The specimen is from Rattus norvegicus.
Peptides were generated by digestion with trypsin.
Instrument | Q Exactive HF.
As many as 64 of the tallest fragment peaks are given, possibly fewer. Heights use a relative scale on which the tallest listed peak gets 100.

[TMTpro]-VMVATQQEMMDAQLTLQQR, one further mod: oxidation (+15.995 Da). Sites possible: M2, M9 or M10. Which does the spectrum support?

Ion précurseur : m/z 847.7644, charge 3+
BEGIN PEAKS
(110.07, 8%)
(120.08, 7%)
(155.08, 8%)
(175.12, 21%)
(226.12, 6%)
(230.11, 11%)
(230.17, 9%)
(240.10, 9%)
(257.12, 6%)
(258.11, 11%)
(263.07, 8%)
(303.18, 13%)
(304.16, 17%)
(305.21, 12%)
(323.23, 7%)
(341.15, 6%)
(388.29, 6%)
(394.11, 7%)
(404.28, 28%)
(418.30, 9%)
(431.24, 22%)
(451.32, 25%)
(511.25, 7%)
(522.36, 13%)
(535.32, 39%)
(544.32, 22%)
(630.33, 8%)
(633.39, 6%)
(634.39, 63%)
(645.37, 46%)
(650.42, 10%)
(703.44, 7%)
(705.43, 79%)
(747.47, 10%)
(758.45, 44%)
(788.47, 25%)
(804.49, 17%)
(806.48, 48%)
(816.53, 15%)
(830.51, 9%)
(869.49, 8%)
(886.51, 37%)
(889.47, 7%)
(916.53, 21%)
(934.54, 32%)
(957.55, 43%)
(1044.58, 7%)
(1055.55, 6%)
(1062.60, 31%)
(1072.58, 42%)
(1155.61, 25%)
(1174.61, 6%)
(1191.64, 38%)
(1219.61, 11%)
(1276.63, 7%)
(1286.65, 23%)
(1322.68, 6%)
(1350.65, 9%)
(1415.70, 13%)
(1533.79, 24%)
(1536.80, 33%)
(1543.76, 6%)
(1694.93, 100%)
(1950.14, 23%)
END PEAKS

The evidence from y10 at 1219.61 and b9 at 1322.68 fits M10 and not M9. b3 at 634.39, b4 at 705.43 and b5 at 806.48 can be explained by M10 but not by M2. [TMTpro]-VMVATQQEMM[Oxidation]DAQLTLQQR, modified at M10.

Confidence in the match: 0.98
Interpreted peaks:
m/z 175.12: y1
m/z 230.11: internal TQ
m/z 240.10: internal QE-H2O
m/z 257.12: internal QQ
m/z 258.11: internal QE
m/z 263.07: internal M[Oxidation]D
m/z 303.18: y2
m/z 305.21: tag ion
m/z 394.11: internal MM[Oxidation]D
m/z 404.28: b1
m/z 431.24: y3
m/z 535.32: b2
m/z 544.32: y4
m/z 634.39: b3
m/z 645.37: y5
m/z 705.43: b4
m/z 758.45: y6
m/z 788.47: b5-H2O
m/z 806.48: b5
m/z 869.49: y7-NH3
m/z 886.51: y7
m/z 916.53: b6-H2O
m/z 934.54: b6
m/z 957.55: y8
m/z 1044.58: b7-H2O
m/z 1055.55: y9-NH3
m/z 1062.60: b7
m/z 1072.58: y9
m/z 1155.61: y10-CH4SO
m/z 1174.61: b8-NH3
m/z 1191.64: b8
m/z 1219.61: y10
m/z 1286.65: y11-CH4SO
m/z 1322.68: b9
m/z 1350.65: y11
m/z 1415.70: y12-CH4SO
m/z 1543.76: y13-CH4SO